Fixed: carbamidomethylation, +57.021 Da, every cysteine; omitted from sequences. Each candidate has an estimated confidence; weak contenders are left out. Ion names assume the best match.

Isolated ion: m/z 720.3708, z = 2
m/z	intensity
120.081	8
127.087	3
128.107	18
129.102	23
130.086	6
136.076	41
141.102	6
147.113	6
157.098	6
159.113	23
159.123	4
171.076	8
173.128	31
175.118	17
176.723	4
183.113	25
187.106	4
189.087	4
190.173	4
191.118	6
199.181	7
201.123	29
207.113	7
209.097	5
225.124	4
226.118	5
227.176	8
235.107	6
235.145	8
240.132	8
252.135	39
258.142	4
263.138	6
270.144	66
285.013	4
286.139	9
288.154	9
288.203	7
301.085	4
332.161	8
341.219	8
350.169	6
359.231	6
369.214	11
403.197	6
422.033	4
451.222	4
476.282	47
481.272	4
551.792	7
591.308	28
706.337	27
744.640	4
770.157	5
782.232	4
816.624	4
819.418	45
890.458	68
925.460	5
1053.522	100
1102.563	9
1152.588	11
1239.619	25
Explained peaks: 1053.522 y9 | 890.458 y8 | 270.144 b3-H2O | 476.282 y4 | 819.418 y7 | 136.076 Imm-Y | 173.128 a2 | 201.123 b2 | 591.308 y5 | 706.337 y6 | 1239.619 y11 | 183.113 b2-H2O | 159.113 internal SV-CO | 175.118 y1 | 1152.588 y10 | 369.214 b4-H2O | 288.154 b3 | 332.161 internal SVY-H2O | 171.076 internal TS-H2O | 235.145 internal VY-CO | 207.113 internal YA-CO | 288.203 y2 | 263.138 internal VY | 350.169 internal SVY | 235.107 internal YA | 187.106 internal SV | 189.087 internal TS
Likeliest peptide: VTSVYALDDSTIR (99%)
Mods: none | Neutral mass: 1438.727 Da | Cleavage: one end was not made by the enzyme | Order not shown by the fragments: V1-T2, S10-T11

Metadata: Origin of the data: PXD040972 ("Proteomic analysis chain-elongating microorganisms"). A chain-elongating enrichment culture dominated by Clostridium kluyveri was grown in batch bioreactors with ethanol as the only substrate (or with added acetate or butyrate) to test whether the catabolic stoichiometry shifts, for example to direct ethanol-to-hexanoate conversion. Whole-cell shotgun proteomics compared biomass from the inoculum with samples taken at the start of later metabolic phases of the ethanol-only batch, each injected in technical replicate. Recorded for this sample: organism: Clostridium kluyveri-dominated enrichment culture; material: cell pellet; medium: mineral medium. The enzyme used for digestion was trypsin. Spectra were acquired by HCD fragmentation; the instrument was Q Exactive.